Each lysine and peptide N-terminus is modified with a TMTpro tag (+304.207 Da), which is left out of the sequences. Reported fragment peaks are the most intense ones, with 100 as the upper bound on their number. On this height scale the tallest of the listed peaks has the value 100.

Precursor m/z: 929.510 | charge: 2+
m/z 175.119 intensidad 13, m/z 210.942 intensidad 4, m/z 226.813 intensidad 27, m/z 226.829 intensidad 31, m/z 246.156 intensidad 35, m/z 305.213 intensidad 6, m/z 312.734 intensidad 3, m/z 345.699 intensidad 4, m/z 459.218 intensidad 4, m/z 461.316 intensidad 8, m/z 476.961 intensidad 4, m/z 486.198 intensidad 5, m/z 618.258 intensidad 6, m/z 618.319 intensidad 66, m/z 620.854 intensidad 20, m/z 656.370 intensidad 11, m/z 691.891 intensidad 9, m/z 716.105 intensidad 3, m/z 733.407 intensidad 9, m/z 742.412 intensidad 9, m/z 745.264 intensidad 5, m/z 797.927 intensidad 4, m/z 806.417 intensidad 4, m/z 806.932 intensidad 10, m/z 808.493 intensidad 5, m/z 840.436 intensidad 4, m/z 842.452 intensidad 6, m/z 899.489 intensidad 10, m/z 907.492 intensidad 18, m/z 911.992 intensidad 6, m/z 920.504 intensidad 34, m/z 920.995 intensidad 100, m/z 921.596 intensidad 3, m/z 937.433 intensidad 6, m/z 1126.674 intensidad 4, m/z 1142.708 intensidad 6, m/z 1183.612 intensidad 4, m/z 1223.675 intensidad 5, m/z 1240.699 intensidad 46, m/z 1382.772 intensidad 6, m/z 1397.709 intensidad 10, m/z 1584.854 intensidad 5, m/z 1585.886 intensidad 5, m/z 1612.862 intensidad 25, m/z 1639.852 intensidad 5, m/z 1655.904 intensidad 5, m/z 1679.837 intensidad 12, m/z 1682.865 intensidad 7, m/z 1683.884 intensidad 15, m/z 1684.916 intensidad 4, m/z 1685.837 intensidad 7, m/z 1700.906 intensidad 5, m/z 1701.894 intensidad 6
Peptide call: RVTFLGFDAATEAR
Confidence: very strong
Other contenders: none found
Mods: only the fixed ones
Chemical formula: C77[13C]7H133N21[15N]2O24
Calculated mass: 1857.0069 Da
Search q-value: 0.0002
Precursor neutral mass: 1857.005 Da
Peak assignments: 175.119 = y1, 246.156 = y2, 305.213 = cleaved tag, 459.218 = y4-17, 461.316 = b1, 618.319 = y6, 620.854 = b8^2+, 656.370 = b9^2+, 691.891 = b10^2+, 733.407 = b11-18^2+, 742.412 = b11^2+, 797.927 = b12-18^2+, 806.932 = b12^2+, 808.493 = b4, 842.452 = b13^2+, 920.504 = precursor-18^2+, 920.995 = precursor-17^2+, 937.433 = y9, 1223.675 = b8-17, 1240.699 = b8, 1382.772 = b10, 1397.709 = y13, 1612.862 = b12, 1655.904 = a13, 1683.884 = b13

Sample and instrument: Proteins were digested with trypsin. Instrument: Orbitrap Fusion Lumos.